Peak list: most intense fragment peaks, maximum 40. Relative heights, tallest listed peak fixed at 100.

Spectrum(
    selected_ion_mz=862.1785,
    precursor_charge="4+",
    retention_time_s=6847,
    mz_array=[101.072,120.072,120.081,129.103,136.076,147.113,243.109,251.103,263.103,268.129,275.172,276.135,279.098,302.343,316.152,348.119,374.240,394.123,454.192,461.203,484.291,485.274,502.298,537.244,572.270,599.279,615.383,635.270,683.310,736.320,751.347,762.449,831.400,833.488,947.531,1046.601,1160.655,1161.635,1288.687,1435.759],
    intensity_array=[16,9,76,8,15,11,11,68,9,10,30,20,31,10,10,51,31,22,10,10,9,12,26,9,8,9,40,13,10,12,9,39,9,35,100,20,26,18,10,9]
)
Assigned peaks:
- Q immonium, 101.072
- F immonium, 120.081
- y(1)-H2O, 129.103
- Y immonium, 136.076
- y(1), 147.113
- internal QN, 243.109
- a(2), 251.103
- internal DF, 263.103
- y(3), 275.172
- internal FQ, 276.135
- b(2), 279.098
- internal TVD, 316.152
- y(4), 374.240
- b(3), 394.123
- y(5)-NH3, 485.274
- y(5), 502.298
- internal FFQN, 537.244
- y(6), 615.383
- b(6), 635.270
- b(7), 736.320
- y(7), 762.449
- b(8)-H2O, 831.400
- y(8), 833.488
- y(9), 947.531
- y(10), 1046.601
- y(11), 1160.655
- y(12), 1288.687
- y(13), 1435.759
Top hit: DYS(+27.99)LGATLNNEQITTVDFFQNVNAFLQVGAK
Confidence: 40%
Alternative assignments: DYSLGAT(+27.99)LNNEQITTVDFFQNVNAFLQVGAK (20%); something unlisted (40%)
Measured neutral mass: 3444.685 Da

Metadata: Taxonomy: Saccharomyces cerevisiae. Recorded for this sample: material: isolated mitochondria; extract: digitonin-solubilised protein complexes, blue native gel slice; fraction: gel slice 113. The sample was digested using trypsin. Source instrument: Orbitrap Exploris 480.